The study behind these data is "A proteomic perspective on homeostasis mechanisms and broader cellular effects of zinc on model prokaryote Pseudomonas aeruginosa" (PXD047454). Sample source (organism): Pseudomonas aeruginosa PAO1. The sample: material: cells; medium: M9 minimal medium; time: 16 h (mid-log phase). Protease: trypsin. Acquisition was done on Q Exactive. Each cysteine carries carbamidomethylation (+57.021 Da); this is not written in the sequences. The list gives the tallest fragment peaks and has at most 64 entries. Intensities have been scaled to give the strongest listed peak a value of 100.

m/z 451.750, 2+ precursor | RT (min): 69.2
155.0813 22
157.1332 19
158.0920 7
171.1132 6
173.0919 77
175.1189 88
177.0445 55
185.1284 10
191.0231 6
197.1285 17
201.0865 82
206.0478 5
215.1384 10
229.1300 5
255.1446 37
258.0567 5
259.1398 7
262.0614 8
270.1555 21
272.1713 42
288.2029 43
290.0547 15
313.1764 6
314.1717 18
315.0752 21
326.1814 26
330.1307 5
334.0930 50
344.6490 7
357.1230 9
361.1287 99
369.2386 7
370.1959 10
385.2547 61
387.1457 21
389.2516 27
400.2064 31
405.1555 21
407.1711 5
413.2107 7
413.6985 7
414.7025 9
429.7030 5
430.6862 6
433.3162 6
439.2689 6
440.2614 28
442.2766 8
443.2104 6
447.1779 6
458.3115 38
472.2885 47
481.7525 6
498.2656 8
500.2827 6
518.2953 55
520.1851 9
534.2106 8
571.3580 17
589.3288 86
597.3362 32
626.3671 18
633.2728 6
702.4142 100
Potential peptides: {"AELAELTR": "confident"}
Elemental formula: C38H67N11O14 | Intensity explained: 36% | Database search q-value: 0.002 | Protein match: Histidinol-phosphate aminotransferase 2 (hisC2, Q9HZ68) | Protein positions: 60-67 | Species: Pseudomonas aeruginosa | Precursor neutral mass: 901.485 Da
Annotated peaks: y1 +R = 175.1189; y3 +LT = 389.2516; y4 +E = 518.2953; y5 +A = 589.3288; y6 +L = 702.4142; b2 +AE = 201.0865; b3 +L = 314.1717; y1-NH3 = 158.0920; y2-NH3 = 259.1398; y4-H2O = 500.2827; a2 = 173.0919; int(ELAE) = 443.2104